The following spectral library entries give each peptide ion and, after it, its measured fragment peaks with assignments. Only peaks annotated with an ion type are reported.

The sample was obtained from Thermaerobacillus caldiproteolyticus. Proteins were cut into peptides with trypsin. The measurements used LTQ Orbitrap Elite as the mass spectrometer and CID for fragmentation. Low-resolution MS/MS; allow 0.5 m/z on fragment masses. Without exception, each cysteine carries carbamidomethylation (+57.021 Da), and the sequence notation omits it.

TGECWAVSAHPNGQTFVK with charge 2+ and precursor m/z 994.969
477.21   5% (y4-NH3)
604.44   5% (y5-H2O)
606.18   6% (a5)
687.23   10% (b6-H2O)
705.25   8% (b6)
775.36   6% (y7-H2O)
786.36   17% (b7-H2O)
793.42   9% (y7)
804.42   15% (b7)
851.91   13% (y15^2)
872.51   13% (y8-H2O or b16^2)
890.49   100% (y8)
921.99   11% (b17^2)
1009.58   8% (y9-H2O)
1027.60   27% (y9)
1028.51   12% (y9+i)
1071.48   10% (a10)
1081.44   6% (b10-H2O)
1098.55   11% (y10)
1099.51   51% (b10)
1100.48   17% (b10+i)
1185.63   57% (y11)
1186.61   34% (y11+i)
1284.71   22% (y12)
1285.67   12% (y12+i)
1355.71   19% (y13)
1356.80   11% (y13+i)
1495.63   7% (b14)
Reliability: high, 99%